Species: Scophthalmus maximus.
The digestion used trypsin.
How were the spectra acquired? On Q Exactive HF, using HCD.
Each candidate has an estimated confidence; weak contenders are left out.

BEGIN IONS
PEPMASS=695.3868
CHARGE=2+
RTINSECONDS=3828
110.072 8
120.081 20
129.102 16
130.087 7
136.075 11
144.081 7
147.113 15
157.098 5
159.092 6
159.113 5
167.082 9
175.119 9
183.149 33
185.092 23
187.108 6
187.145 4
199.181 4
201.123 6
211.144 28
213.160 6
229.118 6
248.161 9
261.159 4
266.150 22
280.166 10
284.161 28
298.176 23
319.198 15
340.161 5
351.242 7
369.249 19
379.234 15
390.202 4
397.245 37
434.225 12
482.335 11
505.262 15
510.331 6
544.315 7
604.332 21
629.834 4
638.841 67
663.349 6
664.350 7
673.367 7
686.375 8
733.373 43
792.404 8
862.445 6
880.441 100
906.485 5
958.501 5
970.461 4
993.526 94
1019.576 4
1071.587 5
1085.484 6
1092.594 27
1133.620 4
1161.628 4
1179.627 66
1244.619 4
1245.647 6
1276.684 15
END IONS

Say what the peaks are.
147.113: y1, 248.161: y2, 319.198: y3, 434.225: y4, 505.262: y5, 604.332: y6, 733.373: y7, 880.441: y8, 993.526: y9, 1092.594: y10, 1179.627: y11, 1276.684: y12, 638.841: y12^2, 211.144: b2, 298.176: b3, 397.245: b4, 510.331: b5, 129.102: y1-H2O, 130.087: y1-NH3, 629.834: y12-H2O^2, 280.166: b3-H2O, 379.234: b4-H2O, 183.149: a2, 369.249: a4, 482.335: a5, 686.375: precursor-H2O^2, 157.098: internal-PS-CO, 159.113: internal-SV-CO, 167.082: internal-PS-H2O, 185.092: internal-PS, 187.108: internal-SV, 201.123: internal-EV-CO, 213.160: internal-VL, 229.118: internal-EV, 261.159: internal-LF, 266.150: internal-PSV-H2O, 284.161: internal-PSV, 390.202: internal-LFE, 544.315: internal-PSVLF, 120.081: imm F

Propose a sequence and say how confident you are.
LPSVLFEVADATK - 0.99

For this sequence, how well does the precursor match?
We calculate m/z 695.3848, so the error is +2.8 ppm.

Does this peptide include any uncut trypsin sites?
It has none.

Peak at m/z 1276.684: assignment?
m/z 1276.684 is identified as y12, representing the last 12 residues (PSVLFEVADATK), charge 1+.

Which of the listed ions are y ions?
y1, y2, y3, y4, y5, y6, y7, y8, y9, y10, y11 and y12.